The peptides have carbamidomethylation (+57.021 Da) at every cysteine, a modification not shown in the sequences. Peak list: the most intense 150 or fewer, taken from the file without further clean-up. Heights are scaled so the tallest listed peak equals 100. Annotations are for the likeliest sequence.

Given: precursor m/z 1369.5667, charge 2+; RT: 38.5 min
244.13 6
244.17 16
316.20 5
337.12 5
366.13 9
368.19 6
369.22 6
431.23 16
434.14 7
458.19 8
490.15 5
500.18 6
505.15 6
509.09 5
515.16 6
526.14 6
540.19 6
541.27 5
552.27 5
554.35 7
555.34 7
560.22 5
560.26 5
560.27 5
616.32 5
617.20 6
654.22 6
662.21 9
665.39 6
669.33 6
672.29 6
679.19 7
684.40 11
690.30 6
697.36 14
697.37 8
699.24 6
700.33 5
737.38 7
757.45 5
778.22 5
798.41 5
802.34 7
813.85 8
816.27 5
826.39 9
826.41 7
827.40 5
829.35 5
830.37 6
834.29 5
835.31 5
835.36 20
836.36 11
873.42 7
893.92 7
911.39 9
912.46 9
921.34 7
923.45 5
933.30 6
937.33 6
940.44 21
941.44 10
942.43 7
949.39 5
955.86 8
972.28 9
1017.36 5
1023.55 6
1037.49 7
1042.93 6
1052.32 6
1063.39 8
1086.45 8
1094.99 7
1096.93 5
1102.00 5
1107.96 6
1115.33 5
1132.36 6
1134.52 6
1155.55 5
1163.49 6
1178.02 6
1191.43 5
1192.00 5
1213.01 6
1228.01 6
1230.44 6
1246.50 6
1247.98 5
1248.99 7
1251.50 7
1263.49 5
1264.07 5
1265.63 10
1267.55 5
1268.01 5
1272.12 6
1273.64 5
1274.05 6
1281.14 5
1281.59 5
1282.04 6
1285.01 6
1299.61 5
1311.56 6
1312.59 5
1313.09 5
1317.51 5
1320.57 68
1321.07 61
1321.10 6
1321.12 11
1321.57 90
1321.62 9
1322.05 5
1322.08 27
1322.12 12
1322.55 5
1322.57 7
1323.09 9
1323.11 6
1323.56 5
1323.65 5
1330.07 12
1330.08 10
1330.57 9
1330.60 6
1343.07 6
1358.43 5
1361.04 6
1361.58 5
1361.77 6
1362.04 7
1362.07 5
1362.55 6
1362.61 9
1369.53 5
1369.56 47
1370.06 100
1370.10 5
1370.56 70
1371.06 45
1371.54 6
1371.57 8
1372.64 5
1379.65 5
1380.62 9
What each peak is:
mz,ion
244.13,b2
244.17,y2
505.15,internal EMED
672.29,y6-H2O
690.30,y6
697.36,b6
802.34,y7-NH3
826.41,b7
911.39,b16-H3PO4++
940.44,b8
941.44,b8 13C
1037.49,b9
1086.45,y19-H3PO4++
1163.49,b20-H3PO4++
1247.98,b21++
1265.63,b11
1317.51,y22-NH3++
1320.57,p-H3PO4++
1321.07,p-H3PO4++ 13C
1321.57,p-H3PO4++ 13C2
1322.08,p-H3PO4++ 13C3
1361.04,p-NH3++
1362.61,b12-H2O
1380.62,b12
Putative peptide: SRPQIDENPLDDNS(ph)EEEMEDAPK
Estimated probability: 99%
Formula: C107H169N30O50PS; Matched intensity: 29%; Backbone bonds with an ion: 9 of 22; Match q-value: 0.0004; Taxon: Homo sapiens; Observed mass: 2737.119 Da; Termini: one end was not made by the enzyme

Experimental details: Source organism: Homo sapiens. Digestion protease: trypsin. The experiment used autoflex as its mass spectrometer.